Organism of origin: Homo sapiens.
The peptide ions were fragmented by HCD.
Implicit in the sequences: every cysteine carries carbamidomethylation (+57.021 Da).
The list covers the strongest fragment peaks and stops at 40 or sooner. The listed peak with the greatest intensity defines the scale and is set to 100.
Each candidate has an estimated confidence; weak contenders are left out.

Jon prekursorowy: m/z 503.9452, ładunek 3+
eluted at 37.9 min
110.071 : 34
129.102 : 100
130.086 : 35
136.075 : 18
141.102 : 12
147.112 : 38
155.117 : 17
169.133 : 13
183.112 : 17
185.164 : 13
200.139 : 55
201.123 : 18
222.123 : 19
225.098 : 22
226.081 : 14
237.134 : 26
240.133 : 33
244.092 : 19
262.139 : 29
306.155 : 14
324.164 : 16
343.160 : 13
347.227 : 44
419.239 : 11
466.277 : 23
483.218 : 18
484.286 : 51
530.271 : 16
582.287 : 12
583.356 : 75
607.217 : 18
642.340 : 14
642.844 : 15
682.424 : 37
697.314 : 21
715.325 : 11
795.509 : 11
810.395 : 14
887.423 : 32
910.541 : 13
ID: EKNEVDLVVHSLK
Estimated confidence: confident
Mods: none; Mass error: -4.0 ppm; Intensity explained: 72%; Bond coverage: 7 of 12; Order taken from the database: E1-V5, S11-L12
Assigned peaks: {"y1": 147.112, "y3": 347.227, "y4": 484.286, "y5": 583.356, "y6": 682.424, "y7": 795.509, "y8": 910.541, "b6": 715.325, "y1-18": 129.102, "y1-17": 130.086, "y4-18": 466.277, "b2-18": 240.133, "b4-18": 483.218, "b5-18": 582.287, "b6-18": 697.314, "b7-18": 810.395, "SL-18 internal": 183.112, "SL internal": 201.123, "HS internal": 225.098, "NE-18 internal": 226.081, "VH internal": 237.134, "NE internal": 244.092, "VHS-18 internal": 306.155, "VHS internal": 324.164, "NEV internal": 343.160, "H immonium": 110.071}